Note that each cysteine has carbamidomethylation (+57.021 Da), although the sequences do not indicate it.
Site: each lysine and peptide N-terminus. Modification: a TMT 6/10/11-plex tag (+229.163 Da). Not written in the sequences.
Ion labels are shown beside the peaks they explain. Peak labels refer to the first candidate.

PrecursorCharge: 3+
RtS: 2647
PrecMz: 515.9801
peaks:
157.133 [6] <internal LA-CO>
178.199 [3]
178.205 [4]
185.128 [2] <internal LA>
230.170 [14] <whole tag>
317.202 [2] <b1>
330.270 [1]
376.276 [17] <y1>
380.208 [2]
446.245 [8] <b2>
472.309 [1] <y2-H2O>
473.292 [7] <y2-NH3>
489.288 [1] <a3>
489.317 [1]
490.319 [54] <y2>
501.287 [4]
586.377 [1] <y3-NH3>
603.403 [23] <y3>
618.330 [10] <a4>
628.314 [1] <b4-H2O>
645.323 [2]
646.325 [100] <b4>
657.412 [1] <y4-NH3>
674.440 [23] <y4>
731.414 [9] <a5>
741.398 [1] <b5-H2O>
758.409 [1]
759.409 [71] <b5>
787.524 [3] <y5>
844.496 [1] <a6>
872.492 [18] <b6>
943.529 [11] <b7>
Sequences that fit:
1) SEAEILAINK: 0.99
Formula: C63[13C]8H122N14[15N]2O21
Calculated monoisotopic mass: 1544.9180 Da
Matched intensity: 96%
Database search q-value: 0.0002
Precursor neutral mass: 1544.918 Da
Order not fixed by the main ion series: A3-E4

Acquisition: The sample material stems from Mus musculus. The sample: run type: fraction series; material: liver; genotype: Hlcs floxed; time: 24 h fasted; tmt mix: eGFP-injected control and iCre-injected Hlcs liver knockout; fraction: 2. enzyme=trypsin. Fragmentation: HCD; instrument: Orbitrap Fusion Lumos.